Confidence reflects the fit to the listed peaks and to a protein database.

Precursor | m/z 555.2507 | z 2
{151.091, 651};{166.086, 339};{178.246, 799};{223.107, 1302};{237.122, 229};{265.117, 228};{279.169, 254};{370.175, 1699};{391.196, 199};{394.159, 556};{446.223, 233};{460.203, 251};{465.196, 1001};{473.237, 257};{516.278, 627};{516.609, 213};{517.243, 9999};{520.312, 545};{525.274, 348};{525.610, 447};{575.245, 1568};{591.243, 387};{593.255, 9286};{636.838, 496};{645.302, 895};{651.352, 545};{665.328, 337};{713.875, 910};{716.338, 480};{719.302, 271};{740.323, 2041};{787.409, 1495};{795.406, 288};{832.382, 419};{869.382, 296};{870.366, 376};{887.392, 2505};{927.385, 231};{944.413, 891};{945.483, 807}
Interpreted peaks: [(166.086, "y1 +F"), (223.107, "y2 +G"), (370.175, "y3 +F"), (517.243, "y4 +F"), (645.302, "y5 +Q"), (716.338, "y6 +A"), (265.117, "b2 +TY"), (394.159, "b3 +E"), (465.196, "b4 +A"), (593.255, "b5 +Q"), (740.323, "b6 +F"), (887.392, "b7 +F"), (944.413, "b8 +G"), (575.245, "b5-H2O"), (869.382, "b7-H2O"), (870.366, "b7-NH3"), (927.385, "b8-NH3"), (237.122, "a2")]
Rank 1: TYEAQFFGF [99%]
Modified residues: none
Monoisotopic mass: 1108.4866 Da
Matched intensity: 76%
Protein match: Protein MIS12 homolog (MIS12, Q9H081)
Position in protein: 7-15
Neutral mass: 1108.487 Da
Residues whose order the peaks leave open: T1-Y2
Looks chimeric with: SEVGSMGALLF (2+), giving y2 279.169, b5 460.203, y5 520.312, b6 591.243, y6 651.352, b8 719.302, y8 795.406, b9 832.382

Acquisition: The biological source of the sample is Homo sapiens. Experimental condition: material: CD34-enriched hematopoietic progenitor cells from mobilized blood; clinical group: benign (no hematological malignancy); extract: HLA class I peptides (W6/32 immunoaffinity); method: nano-LC-MS/MS, Orbitrap Fusion Lumos, CID, positive. No enzymatic digestion preceded the measurement of these peptides. For these spectra the fragmentation method was CID.